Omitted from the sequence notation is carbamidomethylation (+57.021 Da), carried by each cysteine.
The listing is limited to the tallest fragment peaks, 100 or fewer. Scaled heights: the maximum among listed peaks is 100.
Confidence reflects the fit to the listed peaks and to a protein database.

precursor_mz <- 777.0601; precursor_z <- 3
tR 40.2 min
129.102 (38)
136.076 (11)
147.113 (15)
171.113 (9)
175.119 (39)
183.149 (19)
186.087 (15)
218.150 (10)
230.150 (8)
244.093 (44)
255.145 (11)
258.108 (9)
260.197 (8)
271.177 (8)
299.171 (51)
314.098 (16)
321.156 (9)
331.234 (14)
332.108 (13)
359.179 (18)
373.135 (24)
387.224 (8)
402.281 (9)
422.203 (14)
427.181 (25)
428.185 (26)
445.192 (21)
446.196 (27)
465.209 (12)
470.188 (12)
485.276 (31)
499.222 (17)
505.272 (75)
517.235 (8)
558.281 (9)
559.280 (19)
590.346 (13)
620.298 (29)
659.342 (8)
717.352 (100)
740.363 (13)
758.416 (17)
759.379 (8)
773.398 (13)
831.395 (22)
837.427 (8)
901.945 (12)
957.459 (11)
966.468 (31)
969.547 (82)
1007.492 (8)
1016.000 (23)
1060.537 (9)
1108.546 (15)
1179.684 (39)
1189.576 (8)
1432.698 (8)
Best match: IGQVEEQIDKETKNPN[Deamidated]GVSSR - almost certain, 99%
Chemical formula: C96H161N29O38
Monoisotopic mass: 2328.1557 Da
Cleavages seen: 16 of 20
From protein: Reticulon-3 (RTN3, O95197)
Taxon: Homo sapiens
Fragment ions:
175.119,y1+
505.272,y5+
620.298,y6+
717.352,y7+
359.179,y7++
831.395,y8+
1060.537,y10+
1189.576,y11+
659.342,y12++
1432.698,y13+
773.398,y14++
837.427,y15++
901.945,y16++
966.468,y17++
1016.000,y18++
1108.546,y20++
171.113,b2+
299.171,b3+
957.459,y17-H2O++
1007.492,y18-NH3++
271.177,a3+
186.087,GQ internal
230.150,TK internal
258.108,EQ internal

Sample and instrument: The sample was sourced from Homo sapiens. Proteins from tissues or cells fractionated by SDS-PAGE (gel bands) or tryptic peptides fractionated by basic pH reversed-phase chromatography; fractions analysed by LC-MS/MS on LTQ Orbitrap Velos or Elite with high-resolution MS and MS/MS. The sample: clinical group: histologically normal; time: adult; material: frontal cortex; extract: basic reversed-phase peptide fractionation; method: basic reversed-phase fractionation, LTQ Orbitrap Elite; fraction: 08. Peptides were produced with trypsin as the protease. Fragmented by HCD.